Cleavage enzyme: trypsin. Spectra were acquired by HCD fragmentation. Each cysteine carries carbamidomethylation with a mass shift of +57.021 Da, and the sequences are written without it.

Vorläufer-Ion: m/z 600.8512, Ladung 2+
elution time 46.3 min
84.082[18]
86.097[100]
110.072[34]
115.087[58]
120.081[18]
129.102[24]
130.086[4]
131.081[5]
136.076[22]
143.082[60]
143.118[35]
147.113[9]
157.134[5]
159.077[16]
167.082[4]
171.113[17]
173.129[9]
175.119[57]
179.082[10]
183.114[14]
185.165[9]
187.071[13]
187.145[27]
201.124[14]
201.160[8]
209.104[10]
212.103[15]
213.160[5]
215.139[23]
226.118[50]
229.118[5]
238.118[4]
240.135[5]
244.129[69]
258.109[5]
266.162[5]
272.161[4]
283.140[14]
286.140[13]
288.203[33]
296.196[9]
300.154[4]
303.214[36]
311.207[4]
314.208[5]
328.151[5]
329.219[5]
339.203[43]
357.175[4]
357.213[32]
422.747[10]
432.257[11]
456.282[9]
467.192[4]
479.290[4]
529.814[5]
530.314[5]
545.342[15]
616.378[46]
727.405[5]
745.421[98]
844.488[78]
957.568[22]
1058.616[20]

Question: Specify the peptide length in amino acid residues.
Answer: Peptide length = 10 residues.

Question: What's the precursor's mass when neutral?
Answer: The neutral mass is 1199.688 Da, from (m/z − 1.00728) × 2.

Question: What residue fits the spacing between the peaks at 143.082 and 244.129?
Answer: The match is threonine (T): gap 101.047, residue mass 101.048.

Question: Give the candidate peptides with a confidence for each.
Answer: [Carbamyl]-VTLVEAIEKR (very high)

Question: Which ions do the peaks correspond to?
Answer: 84.082 = imm(K-NH3) | 86.097 = imm(L/I) | 115.087 = a1 | 143.082 = b1 | 175.119 = y1 | 185.165 = internal LV-CO | 187.145 = internal TL-CO | 201.124 = internal VE-CO | 213.160 = internal LV | 215.139 = internal TL | 226.118 = b2-H2O | 229.118 = internal VE | 244.129 = b2 | 296.196 = internal TLV-H2O | 300.154 = internal VEA | 303.214 = y2 | 314.208 = internal TLV | 329.219 = a3 | 339.203 = b3-H2O | 357.213 = b3 | 422.747 = y7 2+ | 432.257 = y3 | 456.282 = b4 | 479.290 = y8 2+ | 529.814 = y9 2+ | 530.314 = y9 2+ iso1 | 545.342 = y4 | 616.378 = y5 | 727.405 = y6-H2O | 745.421 = y6 | 844.488 = y7 | 957.568 = y8 | 1058.616 = y9